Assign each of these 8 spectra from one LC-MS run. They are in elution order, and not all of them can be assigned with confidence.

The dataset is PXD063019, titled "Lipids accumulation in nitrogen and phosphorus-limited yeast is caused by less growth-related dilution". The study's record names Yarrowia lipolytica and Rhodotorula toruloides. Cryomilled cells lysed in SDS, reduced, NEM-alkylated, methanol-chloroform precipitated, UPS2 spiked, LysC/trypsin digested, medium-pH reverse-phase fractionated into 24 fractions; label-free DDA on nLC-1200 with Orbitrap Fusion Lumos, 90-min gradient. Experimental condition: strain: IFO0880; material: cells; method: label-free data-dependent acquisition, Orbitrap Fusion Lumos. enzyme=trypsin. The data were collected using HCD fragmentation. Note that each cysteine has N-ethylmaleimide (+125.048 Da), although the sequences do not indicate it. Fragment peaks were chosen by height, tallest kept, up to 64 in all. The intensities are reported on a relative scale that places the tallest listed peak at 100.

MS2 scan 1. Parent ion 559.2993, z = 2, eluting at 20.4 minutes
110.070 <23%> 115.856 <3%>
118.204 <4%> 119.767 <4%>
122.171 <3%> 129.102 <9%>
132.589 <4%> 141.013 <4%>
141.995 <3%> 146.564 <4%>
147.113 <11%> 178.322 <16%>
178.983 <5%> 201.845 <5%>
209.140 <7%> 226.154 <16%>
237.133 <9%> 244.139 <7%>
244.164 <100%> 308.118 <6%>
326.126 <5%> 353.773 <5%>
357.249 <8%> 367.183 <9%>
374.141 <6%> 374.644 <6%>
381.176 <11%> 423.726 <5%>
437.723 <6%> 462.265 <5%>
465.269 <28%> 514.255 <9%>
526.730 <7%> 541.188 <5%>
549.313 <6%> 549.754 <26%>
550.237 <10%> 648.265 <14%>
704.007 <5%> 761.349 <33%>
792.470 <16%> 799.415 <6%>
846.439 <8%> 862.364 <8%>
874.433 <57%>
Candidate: GMHGGHAIIPK [99%]
Modified residues: none; Calculated monoisotopic mass: 1116.5862 Da; Neutral mass: 1116.584 Da
Fragment assignments: 110.070: imm H | 129.102: y1-H2O | 147.113: y1 | 226.154: y2-H2O | 244.164: y2 | 308.118: b3-H2O | 326.126: b3 | 357.249: y3 | 381.176: b8^2 | 437.723: b9^2 | 465.269: y9^2 | 648.265: b7 | 761.349: b8 | 792.470: y8 | 846.439: a9 | 874.433: b9

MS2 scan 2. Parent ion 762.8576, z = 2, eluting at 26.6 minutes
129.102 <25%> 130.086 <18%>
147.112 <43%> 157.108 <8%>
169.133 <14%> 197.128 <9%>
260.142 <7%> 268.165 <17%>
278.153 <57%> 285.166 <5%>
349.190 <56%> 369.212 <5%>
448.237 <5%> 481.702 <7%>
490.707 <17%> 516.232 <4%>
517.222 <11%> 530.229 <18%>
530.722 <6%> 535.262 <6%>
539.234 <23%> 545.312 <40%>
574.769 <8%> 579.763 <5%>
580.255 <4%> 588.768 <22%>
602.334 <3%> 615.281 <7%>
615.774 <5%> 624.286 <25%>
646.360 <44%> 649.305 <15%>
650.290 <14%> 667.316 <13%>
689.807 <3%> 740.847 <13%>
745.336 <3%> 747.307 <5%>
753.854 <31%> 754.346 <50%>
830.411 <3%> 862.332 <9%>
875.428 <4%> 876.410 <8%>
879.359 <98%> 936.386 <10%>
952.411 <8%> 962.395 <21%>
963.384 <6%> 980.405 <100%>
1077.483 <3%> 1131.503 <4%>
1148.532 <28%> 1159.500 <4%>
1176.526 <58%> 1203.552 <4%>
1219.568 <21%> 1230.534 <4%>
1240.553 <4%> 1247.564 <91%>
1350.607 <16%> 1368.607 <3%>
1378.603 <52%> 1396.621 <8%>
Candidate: RQYSN[Deamidated]NDTPVAMK [85%]; alternatively RQYSNN[Deamidated]DTPVAMK [10%]
The fragments leave the site open.
Modified residues: deamidation on N5; Calculated monoisotopic mass: 1523.7038 Da; Neutral mass: 1523.701 Da
Fragment assignments (top candidate): 129.102: y1-H2O | 130.086: y1-NH3 | 147.112: y1 | 169.133: int(PV-CO) | 197.128: int(PV) | 260.142: y2-H2O | 268.165: int(PVA) | 278.153: y2 | 285.166: b2 | 349.190: y3 | 369.212: int(TPVA) | 481.702: b8-H2O^2 | 490.707: b8^2 | 530.229: b9-H2O^2 | 530.722: b9-NH3^2 | 535.262: b4 | 539.234: b9^2 | 545.312: y5 | 579.763: b10-H2O^2 | 580.255: b10-NH3^2 | 588.768: b10^2 | 615.281: b11-H2O^2 | 615.774: b11-NH3^2 | 624.286: b11^2 | 646.360: y6 | 650.290: b5 | 689.807: b12^2 | 747.307: b6-NH3 | 753.854: parent-H2O^2 | 754.346: parent-NH3^2 | 862.332: b7-NH3 | 875.428: y8 | 879.359: b7 | 952.411: a8 | 962.395: b8-H2O | 963.384: b8-NH3 | 980.405: b8 | 1077.483: y10 | 1148.532: a10 | 1159.500: b10-NH3 | 1176.526: b10 | 1219.568: a11 | 1230.534: b11-NH3 | 1240.553: y11 | 1247.564: b11 | 1350.607: y12-H2O | 1368.607: y12 | 1378.603: b12

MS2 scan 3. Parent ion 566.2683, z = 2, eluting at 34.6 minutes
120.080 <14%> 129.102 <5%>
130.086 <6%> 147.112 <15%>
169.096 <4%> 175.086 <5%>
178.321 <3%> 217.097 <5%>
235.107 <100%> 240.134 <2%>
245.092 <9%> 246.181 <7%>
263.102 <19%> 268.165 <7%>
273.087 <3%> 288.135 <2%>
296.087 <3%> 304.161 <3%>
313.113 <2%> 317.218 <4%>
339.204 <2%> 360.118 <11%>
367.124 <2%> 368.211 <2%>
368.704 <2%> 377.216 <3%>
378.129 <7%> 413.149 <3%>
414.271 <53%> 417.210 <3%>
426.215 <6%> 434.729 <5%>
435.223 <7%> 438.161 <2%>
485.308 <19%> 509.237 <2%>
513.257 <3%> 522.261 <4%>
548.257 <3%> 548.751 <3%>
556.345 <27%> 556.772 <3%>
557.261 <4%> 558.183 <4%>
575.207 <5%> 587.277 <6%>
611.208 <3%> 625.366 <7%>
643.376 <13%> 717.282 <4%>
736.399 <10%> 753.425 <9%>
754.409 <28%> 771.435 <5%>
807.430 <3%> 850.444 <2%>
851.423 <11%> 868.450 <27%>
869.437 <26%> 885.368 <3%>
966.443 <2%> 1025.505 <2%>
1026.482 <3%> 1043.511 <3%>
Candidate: DFDQ[Ammonia-loss]SAAPAVK [75%]
Neutral mass: 1130.522 Da
Fragment assignments: 120.080: imm F | 129.102: y1-H2O | 130.086: y1-NH3 | 147.112: y1 | 169.096: int(AP) | 235.107: a2 | 240.134: int(AAP) | 245.092: b2-H2O | 246.181: y2 | 263.102: b2 | 268.165: int(PAV) | 317.218: y3 | 339.204: int(APAV) | 360.118: b3-H2O | 368.704: y8-H2O^2 | 378.129: b3 | 414.271: y4 | 426.215: y9-H2O^2 | 435.223: y9^2 | 485.308: y5 | 556.345: y6 | 557.261: parent-H2O^2 | 558.183: b5-H2O | 625.366: y7-H2O | 643.376: y7 | 736.399: y8-H2O | 754.409: y8 | 851.423: y9-H2O | 869.437: y9

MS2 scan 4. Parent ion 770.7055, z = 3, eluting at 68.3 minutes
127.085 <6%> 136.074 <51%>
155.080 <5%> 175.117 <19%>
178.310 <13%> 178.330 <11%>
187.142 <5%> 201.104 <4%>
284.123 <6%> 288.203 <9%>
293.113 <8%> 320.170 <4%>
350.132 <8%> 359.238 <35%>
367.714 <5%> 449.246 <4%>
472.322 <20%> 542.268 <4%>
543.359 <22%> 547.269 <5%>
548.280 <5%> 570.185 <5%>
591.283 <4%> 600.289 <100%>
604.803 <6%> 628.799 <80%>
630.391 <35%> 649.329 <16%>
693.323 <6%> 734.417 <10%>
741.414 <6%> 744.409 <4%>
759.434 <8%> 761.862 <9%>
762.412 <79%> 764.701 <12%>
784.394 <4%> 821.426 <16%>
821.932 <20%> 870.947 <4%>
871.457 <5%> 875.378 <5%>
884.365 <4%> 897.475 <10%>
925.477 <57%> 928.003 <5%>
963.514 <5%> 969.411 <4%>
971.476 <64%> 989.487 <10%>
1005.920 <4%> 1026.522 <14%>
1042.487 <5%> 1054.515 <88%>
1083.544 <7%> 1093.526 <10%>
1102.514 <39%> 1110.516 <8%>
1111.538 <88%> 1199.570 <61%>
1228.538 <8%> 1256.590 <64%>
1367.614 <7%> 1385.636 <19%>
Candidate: YRVETLYEGPMD[Dehydrated]DESAIAIR [45%]; alternatively YRVETLYEGPMDD[Dehydrated]ESAIAIR [45%]
The fragments leave the site open.
Neutral mass: 2309.095 Da
Fragment assignments (top candidate): 127.085: int(GP-CO) | 136.074: imm Y | 155.080: int(GP) | 175.117: y1 | 284.123: int(EGP) | 288.203: y2 | 293.113: int(YE) | 320.170: b2 | 350.132: int(YEG) | 359.238: y3 | 472.322: y4 | 543.359: y5 | 547.269: b9-H2O^2 | 548.280: b4 | 570.185: int(PMD[Dehydrated]DE) | 591.283: y11-H2O^2 | 600.289: y11^2 | 604.803: b10^2 | 628.799: y12^2 | 630.391: y6 | 649.329: b5 | 693.323: y13^2 | 734.417: a6 | 744.409: b6-H2O | 759.434: y7 | 762.412: b6 | 764.701: parent-H2O^3 | 875.378: b15-H2O^2 | 897.475: a7 | 925.477: b7 | 971.476: y9 | 1026.522: a8 | 1054.515: b8 | 1083.544: a9 | 1093.526: b9-H2O | 1102.514: y10 | 1111.538: b9 | 1199.570: y11 | 1256.590: y12 | 1367.614: y13-H2O | 1385.636: y13

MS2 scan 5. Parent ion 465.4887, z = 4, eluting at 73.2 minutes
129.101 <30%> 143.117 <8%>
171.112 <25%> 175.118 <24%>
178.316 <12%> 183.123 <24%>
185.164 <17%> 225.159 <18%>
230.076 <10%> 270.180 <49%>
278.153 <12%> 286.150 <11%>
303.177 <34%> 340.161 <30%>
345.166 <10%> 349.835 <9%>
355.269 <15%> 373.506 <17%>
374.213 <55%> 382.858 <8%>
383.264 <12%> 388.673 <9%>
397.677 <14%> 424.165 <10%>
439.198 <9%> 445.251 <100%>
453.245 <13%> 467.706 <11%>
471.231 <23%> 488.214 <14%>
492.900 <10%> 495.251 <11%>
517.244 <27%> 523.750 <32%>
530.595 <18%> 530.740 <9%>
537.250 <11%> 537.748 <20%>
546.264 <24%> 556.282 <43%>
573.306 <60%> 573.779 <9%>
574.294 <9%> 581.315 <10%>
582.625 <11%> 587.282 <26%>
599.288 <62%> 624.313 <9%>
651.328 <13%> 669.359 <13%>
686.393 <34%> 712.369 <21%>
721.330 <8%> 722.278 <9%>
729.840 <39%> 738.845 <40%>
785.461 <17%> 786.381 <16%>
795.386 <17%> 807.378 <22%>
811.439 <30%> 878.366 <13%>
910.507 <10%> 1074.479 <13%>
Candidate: unassigned
Neutral mass: 1857.926 Da

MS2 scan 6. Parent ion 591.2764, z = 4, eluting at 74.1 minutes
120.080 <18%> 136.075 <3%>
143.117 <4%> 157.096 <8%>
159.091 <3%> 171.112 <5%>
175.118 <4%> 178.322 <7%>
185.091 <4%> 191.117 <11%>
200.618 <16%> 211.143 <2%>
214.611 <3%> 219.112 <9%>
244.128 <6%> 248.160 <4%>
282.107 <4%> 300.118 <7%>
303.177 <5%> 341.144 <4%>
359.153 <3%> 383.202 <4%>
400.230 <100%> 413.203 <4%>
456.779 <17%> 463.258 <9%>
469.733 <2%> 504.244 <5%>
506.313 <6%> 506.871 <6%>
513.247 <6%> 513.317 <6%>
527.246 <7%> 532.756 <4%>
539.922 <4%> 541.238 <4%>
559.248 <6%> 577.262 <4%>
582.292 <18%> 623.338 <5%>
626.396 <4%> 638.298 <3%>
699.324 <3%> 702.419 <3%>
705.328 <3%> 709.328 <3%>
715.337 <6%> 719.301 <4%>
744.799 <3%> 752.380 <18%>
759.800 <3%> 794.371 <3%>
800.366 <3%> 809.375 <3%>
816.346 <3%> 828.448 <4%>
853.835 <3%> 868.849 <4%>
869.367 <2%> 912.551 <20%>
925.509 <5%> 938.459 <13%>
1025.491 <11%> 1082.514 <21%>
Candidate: none found
Neutral mass: 2361.076 Da

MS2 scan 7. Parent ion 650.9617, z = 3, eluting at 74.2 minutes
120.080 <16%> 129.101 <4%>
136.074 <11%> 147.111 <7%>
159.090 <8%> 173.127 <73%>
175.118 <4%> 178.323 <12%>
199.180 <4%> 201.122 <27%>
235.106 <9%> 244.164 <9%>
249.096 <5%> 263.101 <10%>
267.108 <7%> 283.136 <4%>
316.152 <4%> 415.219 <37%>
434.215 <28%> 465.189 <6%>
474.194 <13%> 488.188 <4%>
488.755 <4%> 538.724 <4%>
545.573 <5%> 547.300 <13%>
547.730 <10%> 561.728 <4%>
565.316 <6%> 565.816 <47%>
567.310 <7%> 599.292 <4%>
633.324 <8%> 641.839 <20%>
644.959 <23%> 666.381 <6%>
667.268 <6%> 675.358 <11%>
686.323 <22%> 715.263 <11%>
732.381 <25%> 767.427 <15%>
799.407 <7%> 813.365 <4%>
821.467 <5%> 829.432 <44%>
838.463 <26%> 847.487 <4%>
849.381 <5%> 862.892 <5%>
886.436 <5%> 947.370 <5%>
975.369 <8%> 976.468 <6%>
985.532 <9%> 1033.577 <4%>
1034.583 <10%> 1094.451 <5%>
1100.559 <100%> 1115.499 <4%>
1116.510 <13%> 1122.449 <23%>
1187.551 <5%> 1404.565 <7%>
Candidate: EGLNYNPYFPGGAIGMAR, carrying an aluminium ion in place of three protons (+23.958 Da) at an undetermined site [40%]
Neutral mass: 1949.863 Da
Fragment assignments: 120.080: imm F | 136.074: imm Y | 175.118: y1 | 415.219: y9^2 | 434.215: y4 | 488.755: y10^2 | 547.300: y5 | 644.959: parent-H2O^3 | 675.358: y7 | 715.263: b6 | 732.381: y8 | 829.432: y9 | 975.369: b8 | 1094.451: a9 | 1122.449: b9 | 1404.565: b13

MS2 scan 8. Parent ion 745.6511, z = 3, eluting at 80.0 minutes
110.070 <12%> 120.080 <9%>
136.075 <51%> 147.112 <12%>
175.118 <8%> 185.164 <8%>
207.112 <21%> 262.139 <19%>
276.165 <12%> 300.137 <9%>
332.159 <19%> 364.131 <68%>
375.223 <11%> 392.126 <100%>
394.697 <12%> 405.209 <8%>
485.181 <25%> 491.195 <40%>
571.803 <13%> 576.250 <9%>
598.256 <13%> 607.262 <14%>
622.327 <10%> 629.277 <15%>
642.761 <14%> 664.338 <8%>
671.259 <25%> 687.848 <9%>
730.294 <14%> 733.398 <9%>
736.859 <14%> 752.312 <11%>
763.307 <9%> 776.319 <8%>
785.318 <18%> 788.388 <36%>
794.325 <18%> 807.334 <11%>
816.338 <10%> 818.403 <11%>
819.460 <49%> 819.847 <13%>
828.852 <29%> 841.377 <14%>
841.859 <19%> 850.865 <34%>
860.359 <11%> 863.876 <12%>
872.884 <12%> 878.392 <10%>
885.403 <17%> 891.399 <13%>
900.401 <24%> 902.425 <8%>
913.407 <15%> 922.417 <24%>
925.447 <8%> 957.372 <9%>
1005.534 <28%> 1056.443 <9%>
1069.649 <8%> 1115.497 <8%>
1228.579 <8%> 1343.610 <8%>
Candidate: YCVLQMDPSFNPGTQETR with an aluminium ion in place of three protons (+23.958 Da) (unlocalised) [90%]
Neutral mass: 2233.931 Da
Fragment assignments: 120.080: imm F | 136.075: imm Y | 175.118: y1 | 276.165: y2 | 332.159: int(PSF) | 364.131: a2 | 392.126: b2 | 394.697: y7^2 | 405.209: y3 | 491.195: b3 | 752.312: y13^2 | 788.388: y7 | 807.334: y14-H2O^2 | 816.338: y14^2 | 863.876: y15-H2O^2 | 872.884: y15^2 | 885.403: y8-NH3 | 902.425: y8 | 913.407: y16-H2O^2 | 922.417: y16^2